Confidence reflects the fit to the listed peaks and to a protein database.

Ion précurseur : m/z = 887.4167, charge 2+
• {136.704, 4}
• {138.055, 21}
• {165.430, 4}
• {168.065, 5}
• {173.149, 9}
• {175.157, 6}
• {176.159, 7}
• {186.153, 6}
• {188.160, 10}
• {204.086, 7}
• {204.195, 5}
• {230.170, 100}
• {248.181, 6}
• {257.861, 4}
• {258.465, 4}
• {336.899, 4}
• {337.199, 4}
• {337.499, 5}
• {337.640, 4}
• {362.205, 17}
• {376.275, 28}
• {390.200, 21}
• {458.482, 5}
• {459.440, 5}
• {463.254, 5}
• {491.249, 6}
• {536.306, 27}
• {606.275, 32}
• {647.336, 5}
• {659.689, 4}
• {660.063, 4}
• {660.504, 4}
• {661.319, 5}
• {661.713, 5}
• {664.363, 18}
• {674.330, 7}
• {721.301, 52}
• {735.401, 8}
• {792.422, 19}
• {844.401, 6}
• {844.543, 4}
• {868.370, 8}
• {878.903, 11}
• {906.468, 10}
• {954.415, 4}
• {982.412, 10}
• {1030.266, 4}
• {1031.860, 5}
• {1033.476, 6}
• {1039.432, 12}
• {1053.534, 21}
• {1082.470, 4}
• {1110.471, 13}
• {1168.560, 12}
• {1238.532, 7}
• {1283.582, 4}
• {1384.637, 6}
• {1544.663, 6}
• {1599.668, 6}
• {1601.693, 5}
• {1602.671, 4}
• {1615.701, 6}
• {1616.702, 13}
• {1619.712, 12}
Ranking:
1. (tmt)-C(cam)TDDFNGAQC(cam)K(tmt) (prob. 99%)
Modifications: a TMT 6/10/11-plex tag on the N-terminus, carbamidomethylation on C1, carbamidomethylation on C10 and a TMT 6/10/11-plex tag on K11
Elemental formula: C67[13C]8H118N18[15N]2O25S2
Monoisotopic mass: 1772.8228 Da
Precursor mass error: -2.2 ppm
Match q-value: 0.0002
Residues the ladder does not order: none
Annotation:
• {136.704, 4} "?"
• {138.055, 21} "?"
• {165.430, 4} "?"
• {168.065, 5} "?"
• {173.149, 9} "?"
• {175.157, 6} "?"
• {176.159, 7} "?"
• {186.153, 6} "?"
• {188.160, 10} "?"
• {204.086, 7} "?"
• {204.195, 5} "?"
• {230.170, 100} "tag ion"
• {248.181, 6} "?"
• {257.861, 4} "?"
• {258.465, 4} "?"
• {336.899, 4} "?"
• {337.199, 4} "?"
• {337.499, 5} "?"
• {337.640, 4} "?"
• {362.205, 17} "a1"
• {376.275, 28} "y1"
• {390.200, 21} "b1"
• {458.482, 5} "?"
• {459.440, 5} "?"
• {463.254, 5} "a2"
• {491.249, 6} "b2"
• {536.306, 27} "y2"
• {606.275, 32} "b3"
• {647.336, 5} "y3-NH3"
• {659.689, 4} "?"
• {660.063, 4} "?"
• {660.504, 4} "?"
• {661.319, 5} "?"
• {661.713, 5} "?"
• {664.363, 18} "y3"
• {674.330, 7} "?"
• {721.301, 52} "b4"
• {735.401, 8} "y4"
• {792.422, 19} "y5"
• {844.401, 6} "?"
• {844.543, 4} "?"
• {868.370, 8} "b5"
• {878.903, 11} "prec-NH3^2+"
• {906.468, 10} "y6"
• {954.415, 4} "a6"
• {982.412, 10} "b6"
• {1030.266, 4} "?"
• {1031.860, 5} "?"
• {1033.476, 6} "?"
• {1039.432, 12} "b7"
• {1053.534, 21} "y7"
• {1082.470, 4} "a8"
• {1110.471, 13} "b8"
• {1168.560, 12} "y8"
• {1238.532, 7} "b9"
• {1283.582, 4} "y9"
• {1384.637, 6} "y10"
• {1544.663, 6} "?"
• {1599.668, 6} "?"
• {1601.693, 5} "?"
• {1602.671, 4} "?"
• {1615.701, 6} "?"
• {1616.702, 13} "?"
• {1619.712, 12} "?"

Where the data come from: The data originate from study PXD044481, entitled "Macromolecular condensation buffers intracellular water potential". This one is from Mus musculus. Sample conditions: material: primary lung fibroblasts; tmt channels: control, hypoosmotic, hyperosmotic, low temperature, high temperature (duplicates) mixed in one run. Digest: trypsin. The instrument in this experiment was Q Exactive; ions were fragmented by HCD.